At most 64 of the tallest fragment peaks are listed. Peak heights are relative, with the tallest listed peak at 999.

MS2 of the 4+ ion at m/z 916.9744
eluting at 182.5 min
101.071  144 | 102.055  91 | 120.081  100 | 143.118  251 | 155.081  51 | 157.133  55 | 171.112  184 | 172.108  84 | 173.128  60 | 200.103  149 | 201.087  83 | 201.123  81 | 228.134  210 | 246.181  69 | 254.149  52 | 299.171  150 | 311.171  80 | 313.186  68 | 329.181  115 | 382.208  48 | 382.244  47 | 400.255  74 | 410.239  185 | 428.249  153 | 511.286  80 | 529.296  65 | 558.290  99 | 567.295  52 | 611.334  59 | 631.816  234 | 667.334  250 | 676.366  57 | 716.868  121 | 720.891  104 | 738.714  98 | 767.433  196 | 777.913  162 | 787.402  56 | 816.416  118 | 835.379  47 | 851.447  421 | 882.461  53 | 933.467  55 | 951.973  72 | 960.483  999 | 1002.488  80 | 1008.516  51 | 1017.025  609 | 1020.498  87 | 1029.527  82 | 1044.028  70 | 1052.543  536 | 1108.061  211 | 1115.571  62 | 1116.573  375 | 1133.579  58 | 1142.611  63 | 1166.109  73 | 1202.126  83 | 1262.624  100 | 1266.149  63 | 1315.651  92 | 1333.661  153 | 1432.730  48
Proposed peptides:
- GIGTVTFEQSIEAVQAISMFNGQLLFDRPMHVK isolated at M+1 (0.90)
Modifications: none
Cleavages seen: 24 of 32
Source protein: Heterogeneous nuclear ribonucleoprotein M (HNRNPM, P52272)
Residues: 245-277
Protein's organism: Homo sapiens
Precursor neutral mass: 3663.868 Da (M+1 peak)
Order not fixed by the main ion series: G1-I2, E8-Q9, S18-M19, G22-L24, P29-H31, V32-K33
Fragment ions:
246.181 → y2 +VK
611.334 → y5 +PMH
767.433 → y6 +R
882.461 → y7 +D
1029.527 → y8 +F
1142.611 → y9 +L
720.891 → y12(2+) +GQL
777.913 → y13(2+) +N
851.447 → y14(2+) +F
960.483 → y16(2+) +SM
1017.025 → y17(2+) +I
1052.543 → y18(2+) +A
1116.573 → y19(2+) +Q
1166.109 → y20(2+) +V
1266.149 → y22(2+) +EA
171.112 → b2 +GI
228.134 → b3 +G
329.181 → b4 +T
428.249 → b5 +V
529.296 → b6 +T
676.366 → b7 +F
933.467 → b9 +EQ
1020.498 → b10 +S
1133.579 → b11 +I
1262.624 → b12 +E
1333.661 → b13 +A
1432.730 → b14 +V
951.973 → y16-NH3(2+)
1008.516 → y17-NH3(2+)
1044.028 → y18-NH3(2+)
1108.061 → y19-NH3(2+)
311.171 → b4-H2O
410.239 → b5-H2O
511.286 → b6-H2O
787.402 → b8-H2O
1002.488 → b10-H2O
1115.571 → b11-H2O
1315.651 → b13-H2O
143.118 → a2
400.255 → a5
172.108 → internal QA-CO
173.128 → internal TV-CO
200.103 → internal QA
201.087 → internal EA
201.123 → internal TV
299.171 → internal AVQ
313.186 → internal QAI
101.071 → Q immonium
102.055 → E immonium
120.081 → F immonium

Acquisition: The sample was obtained from Homo sapiens. Sample conditions: method: strong cation exchange fractionation; extract: strong cation exchange peptide fraction; fraction: SCX fraction X. Peptides were generated by digestion with trypsin. Fragmentation technique: HCD.